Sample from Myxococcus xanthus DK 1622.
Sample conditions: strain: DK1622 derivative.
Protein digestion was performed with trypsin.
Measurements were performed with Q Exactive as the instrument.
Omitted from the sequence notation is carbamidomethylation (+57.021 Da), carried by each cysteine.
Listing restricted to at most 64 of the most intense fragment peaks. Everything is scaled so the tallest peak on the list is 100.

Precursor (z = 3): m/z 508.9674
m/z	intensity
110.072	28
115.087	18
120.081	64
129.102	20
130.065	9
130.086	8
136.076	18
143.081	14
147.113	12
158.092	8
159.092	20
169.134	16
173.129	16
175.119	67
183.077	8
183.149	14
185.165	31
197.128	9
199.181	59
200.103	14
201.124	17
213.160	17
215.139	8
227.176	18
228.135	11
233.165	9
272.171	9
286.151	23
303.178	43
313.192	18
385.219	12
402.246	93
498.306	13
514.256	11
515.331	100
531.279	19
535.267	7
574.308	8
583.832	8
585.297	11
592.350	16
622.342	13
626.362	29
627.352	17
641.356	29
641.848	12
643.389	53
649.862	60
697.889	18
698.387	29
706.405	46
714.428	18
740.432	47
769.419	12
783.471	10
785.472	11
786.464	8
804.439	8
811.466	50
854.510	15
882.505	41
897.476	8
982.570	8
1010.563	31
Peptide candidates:
- LLDRLEAAQLVQR, 99%
Chemical formula: C66H117N21O20 | Explained intensity: 71% | Bond coverage: 11 of 12 | Protein: Transcriptional regulator, MarR family (MXAN_6833, Q1CXC3) | Residues: 121-133 | Taxon: Myxococcus xanthus | Precursor neutral mass: 1523.880 Da
Assignments:
- 175.119: y1+
- 303.178: y2+
- 402.246: y3+
- 515.331: y4+
- 643.389: y5+
- 714.428: y6+
- 592.350: y10++
- 649.862: y11++
- 706.405: y12++
- 227.176: b2+
- 498.306: b4+
- 740.432: b6+
- 811.466: b7+
- 882.505: b8+
- 1010.563: b9+
- 158.092: y1-NH3+
- 286.151: y2-NH3+
- 385.219: y3-NH3+
- 626.362: y5-NH3+
- 897.476: y8-NH3+
- 583.832: y10-NH3++
- 641.356: y11-NH3++
- 697.889: y12-NH3++
- 199.181: a2+
- 783.471: a7+
- 854.510: a8+
- 982.570: a9+
- 115.087: int AA-CO
- 143.081: int AA
- 185.165: int LV-CO
- 200.103: int AQ
- 213.160: int LV
- 228.135: int VQ
- 698.387: y12-NH3++ iso1